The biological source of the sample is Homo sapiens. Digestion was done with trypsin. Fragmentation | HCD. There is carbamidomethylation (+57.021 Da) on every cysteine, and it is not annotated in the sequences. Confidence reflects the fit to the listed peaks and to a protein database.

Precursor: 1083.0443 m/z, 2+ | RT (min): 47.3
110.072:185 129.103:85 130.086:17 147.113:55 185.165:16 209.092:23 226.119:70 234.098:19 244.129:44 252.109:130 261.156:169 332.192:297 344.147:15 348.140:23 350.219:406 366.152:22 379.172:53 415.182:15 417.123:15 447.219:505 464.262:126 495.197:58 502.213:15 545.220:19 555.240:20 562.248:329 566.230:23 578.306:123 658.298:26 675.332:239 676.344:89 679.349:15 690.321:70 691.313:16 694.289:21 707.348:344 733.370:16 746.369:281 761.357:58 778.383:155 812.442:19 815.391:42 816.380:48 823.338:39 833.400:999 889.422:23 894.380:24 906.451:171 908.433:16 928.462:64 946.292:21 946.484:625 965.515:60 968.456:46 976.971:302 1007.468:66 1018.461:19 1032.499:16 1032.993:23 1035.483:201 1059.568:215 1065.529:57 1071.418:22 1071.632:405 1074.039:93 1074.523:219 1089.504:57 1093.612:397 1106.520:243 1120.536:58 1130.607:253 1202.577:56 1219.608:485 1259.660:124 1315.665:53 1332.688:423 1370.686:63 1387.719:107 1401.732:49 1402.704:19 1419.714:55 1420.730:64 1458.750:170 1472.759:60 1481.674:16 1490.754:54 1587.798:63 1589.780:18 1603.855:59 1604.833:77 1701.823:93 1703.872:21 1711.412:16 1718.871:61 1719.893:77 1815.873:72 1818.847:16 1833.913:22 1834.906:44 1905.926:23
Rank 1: LVHNNEAQQ(deam)AIISALDDANK (0.99)
PTMs: deamidation on Q9 | Chemical formula: C91H149N27O34 | Monoisotopic mass: 2164.0760 Da | Precursor mass error: -0.9 ppm | Matched intensity: 83% | From protein: Outer dynein arm-docking complex subunit 4 (ODAD4, Q96NG3) | Position in protein: 469-488 | Protein's organism: Homo sapiens | Observed mass: 2164.074 Da | Stretches of unproven order: L1-V2
Annotated peaks: 110.072 imm H; 129.103 y1-H2O; 130.086 y1-NH3; 147.113 y1; 185.165 a2; 244.129 y2-NH3; 252.109 int(HN); 261.156 y2; 332.192 y3; 344.147 int(LDD); 350.219 b3; 366.152 int(HNN); 415.182 int(ALDD); 447.219 y4; 464.262 b4; 495.197 int(HNNE); 545.220 y5-NH3; 562.248 y5; 578.306 b5; 658.298 y6-NH3; 675.332 y6; 679.349 a6; 690.321 b6-NH3; 707.348 b6; 746.369 y7; 761.357 b7-NH3; 778.383 b7; 815.391 y8-H2O; 816.380 y8-NH3; 833.400 y8; 889.422 b8-NH3; 906.451 b8; 908.433 y17 2+; 928.462 y9-H2O; 946.484 y9; 968.456 y18-NH3 2+; 976.971 y18 2+; 1018.461 b9-NH3; 1035.483 b9; 1059.568 y10; 1074.039 p-H2O 2+; 1074.523 p-NH3 2+; 1089.504 b10-NH3; 1106.520 b10; 1130.607 y11; 1202.577 b11-NH3; 1219.608 b11; 1259.660 y12; 1315.665 b12-NH3; 1332.688 b12; 1370.686 y13-NH3; 1387.719 y13; 1401.732 b13-H2O; 1402.704 b13-NH3; 1419.714 b13; 1458.750 y14; 1472.759 b14-H2O; 1490.754 b14; 1587.798 y15; 1603.855 b15; 1701.823 y16; 1718.871 b16; 1815.873 y17; 1833.913 b17; 1834.906 b17 M+1